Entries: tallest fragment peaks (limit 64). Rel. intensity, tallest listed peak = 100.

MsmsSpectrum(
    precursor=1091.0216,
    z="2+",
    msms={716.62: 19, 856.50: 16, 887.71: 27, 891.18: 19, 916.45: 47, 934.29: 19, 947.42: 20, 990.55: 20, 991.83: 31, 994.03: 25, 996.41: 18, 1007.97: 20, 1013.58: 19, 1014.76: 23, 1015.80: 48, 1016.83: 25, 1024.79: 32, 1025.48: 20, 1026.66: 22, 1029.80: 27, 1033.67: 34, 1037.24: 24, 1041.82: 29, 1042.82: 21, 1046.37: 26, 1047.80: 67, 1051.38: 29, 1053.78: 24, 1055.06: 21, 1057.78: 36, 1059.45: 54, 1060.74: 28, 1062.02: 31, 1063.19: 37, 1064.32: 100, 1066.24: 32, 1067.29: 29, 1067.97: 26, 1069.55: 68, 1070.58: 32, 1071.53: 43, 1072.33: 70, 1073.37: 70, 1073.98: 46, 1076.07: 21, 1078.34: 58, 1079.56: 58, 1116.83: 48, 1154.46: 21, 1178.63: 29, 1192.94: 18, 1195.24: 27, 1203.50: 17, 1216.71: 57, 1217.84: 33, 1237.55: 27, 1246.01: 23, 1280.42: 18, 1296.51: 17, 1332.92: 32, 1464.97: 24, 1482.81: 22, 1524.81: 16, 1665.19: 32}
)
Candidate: FGGALAGSSTSETGAGNIGWAGGR [90%]
PTMs: none
Elemental formula: C92H141N29O33
Theoretical neutral mass: 2180.0247 Da
Precursor error: +1.8 ppm
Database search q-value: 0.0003
Precursor neutral mass: 2180.029 Da
Labelled peaks:
716.62	y7
887.71	y9
1015.80	y11
1016.83	y11 isotope
1116.83	y12
1246.01	y13
1332.92	y14
1665.19	y18

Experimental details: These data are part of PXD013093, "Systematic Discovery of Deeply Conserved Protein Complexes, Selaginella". The sample originates from Selaginella moellendorffii. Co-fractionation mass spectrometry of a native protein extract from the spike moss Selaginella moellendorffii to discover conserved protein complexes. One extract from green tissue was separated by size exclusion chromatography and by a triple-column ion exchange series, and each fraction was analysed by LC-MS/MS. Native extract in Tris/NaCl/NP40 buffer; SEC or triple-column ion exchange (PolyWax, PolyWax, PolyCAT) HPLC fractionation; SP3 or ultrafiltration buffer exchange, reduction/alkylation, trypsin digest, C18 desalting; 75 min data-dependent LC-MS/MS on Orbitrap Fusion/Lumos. Experimental condition: run type: fraction series; material: green tissue; extract: native protein extract, size exclusion chromatography; fraction: SEC fraction 04. Protein cleavage by trypsin. Measured on Orbitrap Fusion Lumos. Expect fragment mass errors of up to 0.5 m/z.